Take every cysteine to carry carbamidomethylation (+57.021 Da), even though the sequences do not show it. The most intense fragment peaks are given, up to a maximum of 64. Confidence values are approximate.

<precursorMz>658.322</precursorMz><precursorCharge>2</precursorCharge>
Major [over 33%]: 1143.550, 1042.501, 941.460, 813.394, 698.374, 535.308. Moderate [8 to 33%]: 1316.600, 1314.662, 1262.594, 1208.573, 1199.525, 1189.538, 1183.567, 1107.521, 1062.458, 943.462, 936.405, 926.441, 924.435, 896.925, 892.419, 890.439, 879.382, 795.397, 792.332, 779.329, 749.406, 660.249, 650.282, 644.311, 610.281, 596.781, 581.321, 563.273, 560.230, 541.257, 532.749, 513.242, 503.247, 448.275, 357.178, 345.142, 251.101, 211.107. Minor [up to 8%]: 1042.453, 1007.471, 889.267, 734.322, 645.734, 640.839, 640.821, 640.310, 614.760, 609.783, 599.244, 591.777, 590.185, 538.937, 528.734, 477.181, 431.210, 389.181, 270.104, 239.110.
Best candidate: ATTTQDYSTLSK
Reliability: confident
Next best: none
PTMs: none; Calculated mass: 1314.6303 Da; Intensity explained: 47%; Bonds covered: 7 of 11; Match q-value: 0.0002; Observed mass: 1314.629 Da
Peak assignments: 251.101: internal YS; 345.142: internal TQD; 357.178: b_4-H2O; 448.275: y_4; 503.247: b_5; 513.242: y_9-NH3 2+; 535.308: y_5; 563.273: y_10-H2O 2+; 698.374: y_6; 795.397: y_7-H2O; 813.394: y_7; 924.435: y_8-NH3; 941.460: y_8; 1042.501: y_9; 1143.550: y_10

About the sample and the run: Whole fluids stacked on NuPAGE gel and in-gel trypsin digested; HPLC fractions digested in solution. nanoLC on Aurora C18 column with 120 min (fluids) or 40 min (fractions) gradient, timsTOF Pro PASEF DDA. The digesting enzyme was trypsin. Measured on timsTOF Pro.